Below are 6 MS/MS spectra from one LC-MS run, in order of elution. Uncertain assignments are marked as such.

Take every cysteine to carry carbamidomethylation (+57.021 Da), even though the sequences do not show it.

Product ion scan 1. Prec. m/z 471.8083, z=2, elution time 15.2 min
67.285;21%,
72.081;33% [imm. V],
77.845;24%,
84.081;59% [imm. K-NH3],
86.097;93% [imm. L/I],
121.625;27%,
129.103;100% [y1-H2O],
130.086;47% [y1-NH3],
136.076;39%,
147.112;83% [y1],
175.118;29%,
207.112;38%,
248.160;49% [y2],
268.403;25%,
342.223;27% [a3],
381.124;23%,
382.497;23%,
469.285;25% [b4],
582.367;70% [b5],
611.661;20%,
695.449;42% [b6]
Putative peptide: NRVVILTK
Probability correct: 0.85

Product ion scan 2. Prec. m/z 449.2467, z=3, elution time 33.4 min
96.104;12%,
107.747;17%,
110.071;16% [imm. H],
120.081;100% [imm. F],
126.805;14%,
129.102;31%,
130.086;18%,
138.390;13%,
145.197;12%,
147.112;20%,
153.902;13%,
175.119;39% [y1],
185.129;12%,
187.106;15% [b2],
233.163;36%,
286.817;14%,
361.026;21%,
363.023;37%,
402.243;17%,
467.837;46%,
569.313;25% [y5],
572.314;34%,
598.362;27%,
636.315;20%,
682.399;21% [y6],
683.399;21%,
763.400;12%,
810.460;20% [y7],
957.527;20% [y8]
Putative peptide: VSTTFQLHVSAR
Probability correct: 0.95

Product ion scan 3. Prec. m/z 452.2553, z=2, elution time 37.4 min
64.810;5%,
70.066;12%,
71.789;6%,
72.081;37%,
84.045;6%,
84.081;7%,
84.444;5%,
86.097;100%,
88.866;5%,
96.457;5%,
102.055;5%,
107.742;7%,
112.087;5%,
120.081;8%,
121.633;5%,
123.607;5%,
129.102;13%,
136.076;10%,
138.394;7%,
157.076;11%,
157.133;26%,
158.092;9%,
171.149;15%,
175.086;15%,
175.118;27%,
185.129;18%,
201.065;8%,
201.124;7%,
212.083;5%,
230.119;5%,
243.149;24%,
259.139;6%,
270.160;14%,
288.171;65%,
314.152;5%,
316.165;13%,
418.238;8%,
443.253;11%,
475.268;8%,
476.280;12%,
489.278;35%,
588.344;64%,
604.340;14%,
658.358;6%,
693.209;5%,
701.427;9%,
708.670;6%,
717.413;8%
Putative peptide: none found

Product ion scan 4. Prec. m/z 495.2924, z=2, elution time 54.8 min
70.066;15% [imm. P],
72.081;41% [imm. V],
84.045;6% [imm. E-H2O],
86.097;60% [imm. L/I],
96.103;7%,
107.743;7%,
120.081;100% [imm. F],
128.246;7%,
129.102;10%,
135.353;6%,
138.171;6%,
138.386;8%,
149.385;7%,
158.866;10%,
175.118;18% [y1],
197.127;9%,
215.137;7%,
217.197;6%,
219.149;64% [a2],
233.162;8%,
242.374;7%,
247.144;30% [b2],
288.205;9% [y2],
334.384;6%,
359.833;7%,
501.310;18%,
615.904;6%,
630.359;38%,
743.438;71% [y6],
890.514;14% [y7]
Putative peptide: VFTPEKLR
Probability correct: 0.55

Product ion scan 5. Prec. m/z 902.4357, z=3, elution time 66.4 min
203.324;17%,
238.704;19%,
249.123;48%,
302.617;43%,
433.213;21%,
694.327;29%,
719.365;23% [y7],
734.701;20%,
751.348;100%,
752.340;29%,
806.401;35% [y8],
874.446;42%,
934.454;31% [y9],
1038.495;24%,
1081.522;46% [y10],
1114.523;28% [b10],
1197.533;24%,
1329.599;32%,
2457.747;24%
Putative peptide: AEWGTLHFTAPADVQFQSGEASTVR
Probability correct: 0.60
Likely interfering peptide: GGGGSFGYSYGGGSGGGFSASSLGGGFGGGSR [z=3] - y5 433.213, y8 694.327, y9 751.348, y12 1038.495

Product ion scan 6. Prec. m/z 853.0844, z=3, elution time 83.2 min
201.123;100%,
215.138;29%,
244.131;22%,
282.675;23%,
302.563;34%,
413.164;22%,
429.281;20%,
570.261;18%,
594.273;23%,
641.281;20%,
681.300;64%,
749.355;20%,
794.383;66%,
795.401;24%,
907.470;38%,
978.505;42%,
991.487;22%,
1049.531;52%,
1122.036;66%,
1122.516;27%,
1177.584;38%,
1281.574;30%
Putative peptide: unidentified

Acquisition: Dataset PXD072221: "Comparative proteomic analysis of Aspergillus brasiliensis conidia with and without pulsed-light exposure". Organism(s): Aspergillus brasiliensis CBS 101740. Experimental condition: strain: CBS 101740; material: conidia; treatment: pulsed light; dose: 1.24 J/cm2. Cleaved with trypsin. The instrument used was Q Exactive HF.